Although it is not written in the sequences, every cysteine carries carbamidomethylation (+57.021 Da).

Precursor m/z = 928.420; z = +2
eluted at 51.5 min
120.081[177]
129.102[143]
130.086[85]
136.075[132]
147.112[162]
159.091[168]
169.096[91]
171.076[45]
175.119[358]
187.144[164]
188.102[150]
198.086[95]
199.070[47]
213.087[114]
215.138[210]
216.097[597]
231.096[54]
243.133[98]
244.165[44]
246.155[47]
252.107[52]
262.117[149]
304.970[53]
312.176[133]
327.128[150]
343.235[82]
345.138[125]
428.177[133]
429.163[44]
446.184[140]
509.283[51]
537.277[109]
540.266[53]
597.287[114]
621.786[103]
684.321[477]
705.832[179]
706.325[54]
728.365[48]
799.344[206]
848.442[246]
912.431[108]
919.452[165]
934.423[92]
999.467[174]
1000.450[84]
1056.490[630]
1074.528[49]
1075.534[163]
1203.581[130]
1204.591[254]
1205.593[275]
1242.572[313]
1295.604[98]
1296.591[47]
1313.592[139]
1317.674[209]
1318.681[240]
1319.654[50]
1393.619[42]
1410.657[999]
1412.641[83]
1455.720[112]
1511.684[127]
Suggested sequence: NTETPAWGSLN[Deamidated]SGPMHR - 99%
Modified residues: deamidation on N11 | Theoretical neutral mass: 1854.8319 Da | Matched intensity: 60% | Bonds covered: 14 of 16 | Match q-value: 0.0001 | Organism: Mus musculus | Measured neutral mass: 1854.825 Da
Peak assignments:
159.09	immonium W
169.10	int PA
175.12	y1+
188.10	a2+
198.09	b2-H2O+
199.07	b2-NH3+
213.09	int TE-H2O
216.10	b2+
231.10	int TE
312.18	y2+
327.13	b3-H2O+
345.14	b3+
428.18	b4-H2O+
429.16	b4-NH3+
446.18	b4+
540.27	y4+
597.29	y5+
621.79	y11++
684.32	y6+
705.83	y13++
799.34	y7+
912.43	y8+
999.47	y9+
1056.49	y10+
1242.57	y11+
1295.60	y12-H2O+
1296.59	y12-NH3+
1313.59	y12+
1393.62	y13-NH3+
1410.66	y13+
1511.68	y14+

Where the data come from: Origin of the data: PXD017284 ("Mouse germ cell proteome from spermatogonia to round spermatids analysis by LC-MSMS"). Source organism: Mus musculus. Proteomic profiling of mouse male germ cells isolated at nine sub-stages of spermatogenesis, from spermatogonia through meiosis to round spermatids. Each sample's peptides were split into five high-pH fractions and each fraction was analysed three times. Recorded for this sample: material: male germ cells; time: round spermatids; fraction: fraction 1. Digested with trypsin. Data were collected with HCD fragmentation on Q Exactive HF.